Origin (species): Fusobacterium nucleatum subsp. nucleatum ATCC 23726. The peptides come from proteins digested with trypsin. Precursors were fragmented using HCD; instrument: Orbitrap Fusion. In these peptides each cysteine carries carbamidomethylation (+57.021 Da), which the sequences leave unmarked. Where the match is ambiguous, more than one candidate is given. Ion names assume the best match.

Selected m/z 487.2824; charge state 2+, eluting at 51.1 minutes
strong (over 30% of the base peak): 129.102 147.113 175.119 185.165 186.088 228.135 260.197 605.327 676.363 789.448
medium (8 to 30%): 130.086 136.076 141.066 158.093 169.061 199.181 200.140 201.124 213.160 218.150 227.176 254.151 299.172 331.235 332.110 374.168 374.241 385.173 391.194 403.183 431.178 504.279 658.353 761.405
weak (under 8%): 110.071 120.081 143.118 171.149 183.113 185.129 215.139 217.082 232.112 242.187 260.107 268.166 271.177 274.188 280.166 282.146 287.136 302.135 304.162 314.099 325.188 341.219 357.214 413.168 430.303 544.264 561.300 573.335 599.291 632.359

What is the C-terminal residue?
Lysine, i.e. K.

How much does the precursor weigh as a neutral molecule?
The neutral mass is 972.550 Da, from (m/z − 1.00728) × 2.

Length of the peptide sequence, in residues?
It contains 9 residues.

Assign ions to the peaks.
147.113 y1 +K
218.150 y2 +A
331.235 y3 +I
430.303 y4 +V
632.359 y6 +SD
761.405 y7 +E
213.160 b2 +LV
544.264 b5 +ESD
129.102 y1-H2O
130.086 y1-NH3
200.140 y2-H2O
201.124 y2-NH3
185.165 a2

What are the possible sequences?
LVESDVIAK, probability 0.99

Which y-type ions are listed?
y1, y2, y3, y4, y6 and y7.

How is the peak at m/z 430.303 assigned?
At m/z 430.303: y4, corresponding to the last 4 residues (VIAK), charge 1+.

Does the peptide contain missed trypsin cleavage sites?
Missed cleavages: none.

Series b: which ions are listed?
b2 and b5.